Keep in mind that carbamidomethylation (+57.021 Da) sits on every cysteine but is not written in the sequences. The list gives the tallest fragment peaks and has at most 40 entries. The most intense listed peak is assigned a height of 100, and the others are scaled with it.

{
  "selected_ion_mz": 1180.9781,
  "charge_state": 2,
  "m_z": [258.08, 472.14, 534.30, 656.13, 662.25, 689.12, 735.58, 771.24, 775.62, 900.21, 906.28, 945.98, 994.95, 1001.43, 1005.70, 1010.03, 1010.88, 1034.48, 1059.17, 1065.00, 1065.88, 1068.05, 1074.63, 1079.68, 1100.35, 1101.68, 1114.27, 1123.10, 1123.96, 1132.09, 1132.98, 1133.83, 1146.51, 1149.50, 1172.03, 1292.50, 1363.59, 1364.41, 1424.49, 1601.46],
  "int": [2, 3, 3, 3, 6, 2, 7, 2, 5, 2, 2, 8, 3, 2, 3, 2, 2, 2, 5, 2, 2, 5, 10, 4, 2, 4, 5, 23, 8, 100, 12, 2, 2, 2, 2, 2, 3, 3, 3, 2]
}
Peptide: DKEVS[Phospho]DDEAEEKEDKEEEK
Confidence: very high
Mods: phosphorylation on S5; Mass error: -0.5 ppm; Share of listed intensity explained: 69%; Precursor neutral mass: 2359.942 Da
Peak assignments: parent-H3PO4 2+ = 1132.09, y18 2+ = 1123.10, y18-H3PO4 2+ = 1074.63, y16-H3PO4 2+ = 945.98, y5 = 662.25, b6-H3PO4 = 656.13, y4 = 534.30, y11 M+1 = 1364.41, b4 = 472.14, y11 = 1363.59, y7 = 906.28, y9-NH3 = 1146.51, b10-H3PO4 = 1100.35, y10 = 1292.50, y2-H2O = 258.08, y8 = 1034.48, b7-H3PO4 = 771.24, parent-H2O 2+ = 1172.03, b14-H3PO4 = 1601.46, b8-H3PO4 = 900.21

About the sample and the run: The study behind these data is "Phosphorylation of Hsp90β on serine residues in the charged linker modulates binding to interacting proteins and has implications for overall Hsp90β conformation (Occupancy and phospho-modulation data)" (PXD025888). Organism: Homo sapiens. The spectra were recorded on Orbitrap Fusion. The fragment scans are low resolution (about ±0.5 m/z).